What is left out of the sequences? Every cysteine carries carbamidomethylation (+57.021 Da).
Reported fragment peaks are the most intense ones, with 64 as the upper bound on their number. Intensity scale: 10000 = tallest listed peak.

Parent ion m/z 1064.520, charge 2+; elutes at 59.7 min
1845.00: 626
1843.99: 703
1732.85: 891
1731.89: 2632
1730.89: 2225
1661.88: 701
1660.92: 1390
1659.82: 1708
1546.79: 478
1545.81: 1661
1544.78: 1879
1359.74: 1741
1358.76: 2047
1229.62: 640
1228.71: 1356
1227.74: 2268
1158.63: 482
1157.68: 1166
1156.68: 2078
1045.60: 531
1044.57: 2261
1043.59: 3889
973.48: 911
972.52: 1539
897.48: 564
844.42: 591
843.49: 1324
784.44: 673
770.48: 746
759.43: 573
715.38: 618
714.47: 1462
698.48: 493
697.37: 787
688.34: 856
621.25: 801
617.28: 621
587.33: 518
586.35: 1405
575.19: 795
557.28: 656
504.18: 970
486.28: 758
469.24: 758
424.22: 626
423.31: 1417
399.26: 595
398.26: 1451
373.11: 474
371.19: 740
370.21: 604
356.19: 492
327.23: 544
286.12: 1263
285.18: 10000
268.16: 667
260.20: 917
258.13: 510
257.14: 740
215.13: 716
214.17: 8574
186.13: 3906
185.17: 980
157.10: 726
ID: NVAIADGEMAIAEEQYYIK
Assignment confidence: firm
Modifications: none
Intensity explained: 76%
Bond coverage: 13 of 18
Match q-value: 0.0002
Order taken from the database: N1-V2, G7-E8, A10-I11, A12-E13, I18-K19
Identified fragments: 260.20 -> y(2) +IK, 423.31 -> y(3) +Y, 586.35 -> y(4) +Y, 714.47 -> y(5) +Q, 843.49 -> y(6) +E, 1043.59 -> y(8) +AE, 1227.74 -> y(10) +AI, 1358.76 -> y(11) +M, 1544.78 -> y(13) +GE, 1659.82 -> y(14) +D, 1730.89 -> y(15) +A, 1843.99 -> y(16) +I, 214.17 -> b(2) +NV, 285.18 -> b(3) +A, 398.26 -> b(4) +I, 469.24 -> b(5) +A, 770.48 -> b(8) +DGE, 697.37 -> y(5)-NH3, 268.16 -> b(3)-NH3, 186.13 -> a(2), 257.14 -> a(3), 370.21 -> a(4), 972.52 -> y(7) or b(10), 1156.68 -> y(9) or b(12), 587.33 -> y(4) isotope, 715.38 -> y(5) isotope, 844.42 -> y(6) isotope, 1044.57 -> y(8) isotope, 1228.71 -> y(10) isotope, 1359.74 -> y(11) isotope, 1545.81 -> y(13) isotope, 1660.92 -> y(14) isotope, 1731.89 -> y(15) isotope, 1845.00 -> y(16) isotope

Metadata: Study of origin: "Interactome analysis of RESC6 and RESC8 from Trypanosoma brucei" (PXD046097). The analysed material came from Trypanosoma brucei. The study asks how the organizer protein RESC14 shapes protein interactions within the RNA editing substrate binding complex in Trypanosoma brucei mitochondria. RESC6 and RESC8 were TurboID-tagged in a RESC14 RNAi background, biotinylated mitochondrial proteins were pulled down with streptavidin, and the parental 29-13 cells served as the negative control. Recorded for this sample: strain: procyclic form 29-13; material: mitochondrial extract; extract: streptavidin pulldown of biotinylated proteins; genotype: RESC8-TurboID, RESC14 RNAi. Cleaved with trypsin. The fragmentation method was HCD, and the measurements were made on Orbitrap Fusion Lumos. Fragments were measured at unit resolution, so match them within 0.5 m/z.